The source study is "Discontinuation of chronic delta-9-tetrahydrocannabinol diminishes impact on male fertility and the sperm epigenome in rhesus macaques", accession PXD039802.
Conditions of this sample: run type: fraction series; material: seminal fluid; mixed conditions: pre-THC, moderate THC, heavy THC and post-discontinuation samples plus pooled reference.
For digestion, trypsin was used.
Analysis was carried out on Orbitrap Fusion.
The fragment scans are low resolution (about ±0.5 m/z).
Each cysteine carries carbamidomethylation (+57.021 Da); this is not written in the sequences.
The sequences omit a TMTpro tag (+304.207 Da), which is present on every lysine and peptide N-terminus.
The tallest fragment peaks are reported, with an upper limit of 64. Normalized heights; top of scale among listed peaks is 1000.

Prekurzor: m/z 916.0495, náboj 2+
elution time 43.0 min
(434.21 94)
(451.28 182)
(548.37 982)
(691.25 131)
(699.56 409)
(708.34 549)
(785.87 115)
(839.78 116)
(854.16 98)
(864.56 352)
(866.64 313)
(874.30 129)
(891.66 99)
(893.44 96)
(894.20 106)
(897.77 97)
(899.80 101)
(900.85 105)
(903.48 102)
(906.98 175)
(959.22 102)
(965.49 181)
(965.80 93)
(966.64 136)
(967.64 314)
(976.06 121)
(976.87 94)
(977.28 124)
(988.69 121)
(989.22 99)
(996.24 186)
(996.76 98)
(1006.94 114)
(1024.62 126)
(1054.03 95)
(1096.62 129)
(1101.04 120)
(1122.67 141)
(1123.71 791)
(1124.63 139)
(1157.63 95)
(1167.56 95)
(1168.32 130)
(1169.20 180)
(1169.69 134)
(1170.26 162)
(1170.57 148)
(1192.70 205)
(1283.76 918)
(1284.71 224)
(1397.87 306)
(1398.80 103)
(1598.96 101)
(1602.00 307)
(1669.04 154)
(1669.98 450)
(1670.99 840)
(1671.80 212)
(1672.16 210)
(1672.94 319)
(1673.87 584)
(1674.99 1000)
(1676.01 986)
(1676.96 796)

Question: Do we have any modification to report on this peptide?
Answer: No, nothing to report.

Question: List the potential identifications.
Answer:
1. EKTGVCPK [0.99]

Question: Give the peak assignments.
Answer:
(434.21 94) b1
(451.28 182) y1
(548.37 982) y2
(691.25 131) ?
(699.56 409) y7++
(708.34 549) y3
(785.87 115) ?
(839.78 116) ?
(854.16 98) ?
(864.56 352) y5
(866.64 313) b2
(874.30 129) ?
(891.66 99) ?
(893.44 96) ?
(894.20 106) ?
(897.77 97) ?
(899.80 101) ?
(900.85 105) ?
(903.48 102) ?
(906.98 175) precursor-H2O++
(959.22 102) ?
(965.49 181) y6
(965.80 93) ?
(966.64 136) ?
(967.64 314) b3
(976.06 121) ?
(976.87 94) ?
(977.28 124) ?
(988.69 121) ?
(989.22 99) ?
(996.24 186) ?
(996.76 98) ?
(1006.94 114) ?
(1024.62 126) b4
(1054.03 95) ?
(1096.62 129) ?
(1101.04 120) ?
(1122.67 141) ?
(1123.71 791) b5
(1124.63 139) b5 13C
(1157.63 95) ?
(1167.56 95) ?
(1168.32 130) ?
(1169.20 180) ?
(1169.69 134) ?
(1170.26 162) ?
(1170.57 148) ?
(1192.70 205) ?
(1283.76 918) b6
(1284.71 224) b6 13C
(1397.87 306) y7
(1398.80 103) y7 13C
(1598.96 101) ?
(1602.00 307) ?
(1669.04 154) ?
(1669.98 450) ?
(1670.99 840) ?
(1671.80 212) ?
(1672.16 210) ?
(1672.94 319) ?
(1673.87 584) ?
(1674.99 1000) ?
(1676.01 986) ?
(1676.96 796) ?

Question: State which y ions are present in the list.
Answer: y1, y2, y3, y5, y6 and y7.

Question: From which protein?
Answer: WAP four-disulfide core domain protein 2 (WFDC2, F7HII1), residues 30 to 37.